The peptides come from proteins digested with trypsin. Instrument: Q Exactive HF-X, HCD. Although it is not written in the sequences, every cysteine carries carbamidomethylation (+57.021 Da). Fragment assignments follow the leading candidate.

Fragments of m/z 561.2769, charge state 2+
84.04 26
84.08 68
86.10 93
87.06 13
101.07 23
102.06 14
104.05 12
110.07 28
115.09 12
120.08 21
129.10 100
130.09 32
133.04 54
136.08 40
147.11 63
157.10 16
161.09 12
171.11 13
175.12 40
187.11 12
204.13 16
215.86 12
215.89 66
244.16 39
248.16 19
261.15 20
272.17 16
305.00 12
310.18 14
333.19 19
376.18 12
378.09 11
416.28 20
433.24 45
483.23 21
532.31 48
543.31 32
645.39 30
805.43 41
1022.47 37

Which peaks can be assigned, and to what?
147.11 y1, 248.16 y2, 433.24 y4, 532.31 y5, 645.39 y6, 805.43 y7, 483.23 y8^2, 1022.47 y9, 157.10 b2, 130.09 y1-NH3, 129.10 a2, 378.09 int GCC, 84.04 immonium Q-NH3, 84.08 immonium K-NH3, 86.10 immonium L/I, 101.07 immonium Q, 133.04 immonium C(cam)

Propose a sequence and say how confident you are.
VGCCIVGQTK
Match confidence: 99%
Close rivals: n/a

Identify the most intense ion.
m/z 129.10 represents a2, namely the first 2 residues (VG), charge 1+, minus CO.